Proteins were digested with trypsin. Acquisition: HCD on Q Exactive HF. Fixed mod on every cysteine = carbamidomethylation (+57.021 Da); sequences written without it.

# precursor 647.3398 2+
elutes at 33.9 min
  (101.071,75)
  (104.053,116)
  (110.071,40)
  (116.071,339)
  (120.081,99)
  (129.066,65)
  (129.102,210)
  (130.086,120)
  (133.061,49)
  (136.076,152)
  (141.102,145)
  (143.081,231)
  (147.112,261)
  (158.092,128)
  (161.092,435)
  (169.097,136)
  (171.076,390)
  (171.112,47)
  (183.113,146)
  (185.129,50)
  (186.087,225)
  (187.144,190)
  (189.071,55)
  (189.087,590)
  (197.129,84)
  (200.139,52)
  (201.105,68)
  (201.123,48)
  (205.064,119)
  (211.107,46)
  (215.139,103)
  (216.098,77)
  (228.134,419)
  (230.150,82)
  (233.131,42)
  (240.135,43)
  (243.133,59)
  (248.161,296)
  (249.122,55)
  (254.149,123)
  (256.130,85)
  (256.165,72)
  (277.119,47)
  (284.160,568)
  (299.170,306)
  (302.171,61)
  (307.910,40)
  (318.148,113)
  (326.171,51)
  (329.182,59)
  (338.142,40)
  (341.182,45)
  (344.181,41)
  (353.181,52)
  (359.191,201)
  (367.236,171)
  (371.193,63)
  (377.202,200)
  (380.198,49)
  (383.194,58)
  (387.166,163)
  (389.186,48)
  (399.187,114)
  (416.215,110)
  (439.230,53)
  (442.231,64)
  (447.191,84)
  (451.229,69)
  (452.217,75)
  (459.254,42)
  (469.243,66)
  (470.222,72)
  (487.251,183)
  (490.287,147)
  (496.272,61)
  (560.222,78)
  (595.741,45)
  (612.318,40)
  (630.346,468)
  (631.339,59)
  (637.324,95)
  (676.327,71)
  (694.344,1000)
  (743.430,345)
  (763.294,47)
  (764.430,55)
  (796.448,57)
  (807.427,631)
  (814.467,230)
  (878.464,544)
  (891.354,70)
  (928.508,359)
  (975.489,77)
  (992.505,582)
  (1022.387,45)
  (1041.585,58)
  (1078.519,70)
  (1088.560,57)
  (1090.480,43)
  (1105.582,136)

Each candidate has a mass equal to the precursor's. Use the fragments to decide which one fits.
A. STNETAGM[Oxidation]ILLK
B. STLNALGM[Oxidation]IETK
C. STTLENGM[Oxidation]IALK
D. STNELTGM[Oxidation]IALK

Answer: B, STLNALGM[Oxidation]IETK. b and y ions matched in the spectrum: 4 for A, 14 for B, 3 for C and 4 for D.

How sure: very strong, 99%
Ions assigned: 694.344: y6 | 807.427: y7 | 189.087: b2 | 992.505: y9 | 284.160: b3-H2O | 878.464: y8 | 630.346: y6-CH4SO | 161.092: a2 | 228.134: internal LN | 171.076: b2-H2O | 928.508: y9-CH4SO | 743.430: y7-CH4SO | 299.170: internal LNA | 248.161: y2 | 147.112: y1 | 814.467: y8-CH4SO | 186.087: internal NA | 129.102: y1-H2O | 359.191: y3-H2O | 377.202: y3 | 187.144: internal TL-CO | 487.251: b5 | 490.287: y4 | 1105.582: y10 | 158.092: internal NA-CO | 130.086: y1-NH3 | 205.064: internal GM[Oxidation] | 104.053: M immonium | 399.187: b4-NH3 | 318.148: internal LGM[Oxidation] | 416.215: b4 | 215.139: internal TL | 637.324: y5 | 447.191: internal GM[Oxidation]IE | 197.129: internal TL-H2O | 230.150: y2-H2O | 975.489: y9-NH3 | 470.222: b5-NH3 | 676.327: y6-H2O | 469.243: b5-H2O | 302.171: b3 | 243.133: internal IE | 329.182: internal TLN | 1088.560: y10-NH3 | 200.139: internal LN-CO | 326.171: internal IET-H2O | 185.129: internal AL | 389.186: internal ALGM[Oxidation] | 171.112: internal LG | 459.254: a5 | 344.181: internal IET